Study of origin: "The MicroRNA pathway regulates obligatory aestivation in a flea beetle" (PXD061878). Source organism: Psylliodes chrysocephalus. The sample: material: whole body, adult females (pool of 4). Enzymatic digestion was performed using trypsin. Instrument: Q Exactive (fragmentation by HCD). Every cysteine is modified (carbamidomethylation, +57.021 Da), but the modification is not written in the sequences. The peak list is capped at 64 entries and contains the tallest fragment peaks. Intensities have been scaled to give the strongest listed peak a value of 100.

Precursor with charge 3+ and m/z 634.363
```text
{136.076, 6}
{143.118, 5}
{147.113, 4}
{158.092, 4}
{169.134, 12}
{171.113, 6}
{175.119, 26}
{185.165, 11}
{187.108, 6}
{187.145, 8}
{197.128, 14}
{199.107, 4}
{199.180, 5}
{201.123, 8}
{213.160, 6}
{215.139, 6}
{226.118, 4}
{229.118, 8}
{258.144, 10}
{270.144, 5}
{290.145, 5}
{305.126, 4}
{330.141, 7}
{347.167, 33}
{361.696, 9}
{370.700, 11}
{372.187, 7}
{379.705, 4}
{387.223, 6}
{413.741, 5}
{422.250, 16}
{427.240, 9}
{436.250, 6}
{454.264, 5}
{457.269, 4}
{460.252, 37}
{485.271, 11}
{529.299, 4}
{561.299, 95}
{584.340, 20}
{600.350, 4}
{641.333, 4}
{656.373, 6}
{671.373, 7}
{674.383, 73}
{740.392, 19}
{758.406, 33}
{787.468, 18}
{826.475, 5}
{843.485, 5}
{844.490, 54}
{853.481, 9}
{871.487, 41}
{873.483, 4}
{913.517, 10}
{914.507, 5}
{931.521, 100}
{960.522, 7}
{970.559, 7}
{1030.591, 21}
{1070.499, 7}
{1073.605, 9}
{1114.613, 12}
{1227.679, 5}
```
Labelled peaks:
* 143.118 = internal-GL-28
* 158.092 = y1-17
* 171.113 = internal-GL
* 175.119 = y1
* 185.165 = internal-LV-28
* 187.108 = internal-VS
* 187.145 = internal-LT-28
* 197.128 = internal-LT-18
* 201.123 = internal-SL
* 213.160 = internal-LV
* 215.139 = internal-LT
* 229.118 = internal-DL
* 258.144 = internal-SGL
* 290.145 = y2
* 330.141 = y3-17
* 347.167 = y3
* 370.700 = b8-18^2
* 372.187 = b4
* 379.705 = b8^2
* 387.223 = internal-LVSS
* 413.741 = y8-18^2
* 427.240 = b9-18^2
* 436.250 = b9^2
* 460.252 = y4
* 485.271 = b5
* 529.299 = b11^2
* 561.299 = y5
* 584.340 = b6
* 656.373 = y6-18
* 671.373 = b7
* 674.383 = y6
* 740.392 = b8-18
* 758.406 = b8
* 787.468 = y7
* 826.475 = y8-18
* 844.490 = y8
* 853.481 = b9-18
* 871.487 = b9
* 913.517 = y9-18
* 931.521 = y9
* 970.559 = b10
* 1030.591 = y10
* 1114.613 = b12
Best match: AGKDLVSSLVSGLLTIGDR, probability 99%
Chemical formula: C82H145N23O28
Calculated mass: 1900.0629 Da
Explained intensity: 86%
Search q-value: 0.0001
Precursor neutral mass: 1900.067 Da
Stretches of unproven order: A1-D4